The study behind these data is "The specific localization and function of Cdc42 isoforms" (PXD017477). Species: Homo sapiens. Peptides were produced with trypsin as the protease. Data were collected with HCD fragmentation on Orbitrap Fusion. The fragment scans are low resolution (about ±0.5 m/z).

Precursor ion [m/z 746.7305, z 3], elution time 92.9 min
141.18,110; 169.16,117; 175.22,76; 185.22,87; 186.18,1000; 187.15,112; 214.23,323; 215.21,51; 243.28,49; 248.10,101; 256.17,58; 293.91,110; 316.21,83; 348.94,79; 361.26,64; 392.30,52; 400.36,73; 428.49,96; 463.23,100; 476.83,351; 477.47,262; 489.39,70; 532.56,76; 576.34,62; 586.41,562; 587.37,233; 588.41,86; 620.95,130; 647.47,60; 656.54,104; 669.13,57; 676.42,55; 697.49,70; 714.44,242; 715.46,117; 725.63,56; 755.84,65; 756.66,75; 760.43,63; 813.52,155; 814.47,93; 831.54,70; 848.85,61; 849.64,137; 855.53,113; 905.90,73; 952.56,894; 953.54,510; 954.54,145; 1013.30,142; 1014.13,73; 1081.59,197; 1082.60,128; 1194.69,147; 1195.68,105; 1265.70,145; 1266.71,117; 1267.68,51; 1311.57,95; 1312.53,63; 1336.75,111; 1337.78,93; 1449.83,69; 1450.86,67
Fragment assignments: y1 175.22, a2 186.18, b2 214.23, b3 361.26, y3 400.36, y7^2+ 428.49, y8^2+ 476.83, y12^2+ 669.13, b6 676.42, y13^2+ 725.63, y7 855.53, y8 952.56, y8 13C 953.54, y18^2+ 1013.30, y9 1081.59, y9 13C 1082.60, y10 1194.69, y10 13C 1195.68, y11 1265.70, y11 13C 1266.71, y12 1336.75, y12 13C 1337.78, y13 1449.83, y13 13C 1450.86
Match: NVFDEAILAALEPPETQPKR - 99%
PTMs: none | Formula: C100H160N26O32 | Monoisotopic mass: 2237.1692 Da | Mass error: +0.2 ppm | Cleavages seen: 12 of 19 | Precursor neutral mass: 2237.170 Da